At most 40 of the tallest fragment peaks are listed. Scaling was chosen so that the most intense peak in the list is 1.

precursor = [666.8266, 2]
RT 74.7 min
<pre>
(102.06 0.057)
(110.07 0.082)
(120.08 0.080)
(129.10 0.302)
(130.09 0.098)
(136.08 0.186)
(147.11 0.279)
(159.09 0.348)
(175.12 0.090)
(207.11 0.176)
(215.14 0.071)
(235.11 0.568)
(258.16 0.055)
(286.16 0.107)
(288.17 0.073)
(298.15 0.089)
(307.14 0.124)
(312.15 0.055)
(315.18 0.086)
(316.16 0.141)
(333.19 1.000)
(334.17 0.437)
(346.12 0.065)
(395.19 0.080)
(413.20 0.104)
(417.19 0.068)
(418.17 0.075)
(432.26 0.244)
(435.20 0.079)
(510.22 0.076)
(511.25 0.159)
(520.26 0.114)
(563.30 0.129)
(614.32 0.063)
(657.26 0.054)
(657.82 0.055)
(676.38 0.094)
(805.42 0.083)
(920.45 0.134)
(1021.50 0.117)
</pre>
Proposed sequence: [-17.0265]-QSITDELKQC[+57.0215]K
Conf.: 99%
Elemental formula: C55H93N15O21S
Calculated monoisotopic mass: 1331.6391 Da
Mass error: -0.4 ppm
Matched intensity: 35%
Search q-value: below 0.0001
Neutral mass: 1331.639 Da
Interpreted peaks:
imm(E)	102.06
y1-H2O	129.10
y1-NH3	130.09
y1	147.11
y2	307.14
int. TDE	346.12
b4-H2O	395.19
b4	413.20
y3-H2O	417.19
y3-NH3	418.17
y3	435.20
b5-H2O	510.22
y8^2+	511.25
y4	563.30
p-H2O^2+	657.82
y5	676.38
y6	805.42
y7	920.45
y8	1021.50

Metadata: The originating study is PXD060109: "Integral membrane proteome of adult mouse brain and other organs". The sample was taken from Mus musculus. Sample conditions: genotype: wild type; material: intestine; extract: integral membrane fraction (carbonate-extracted); time: adult. The protease used was trypsin.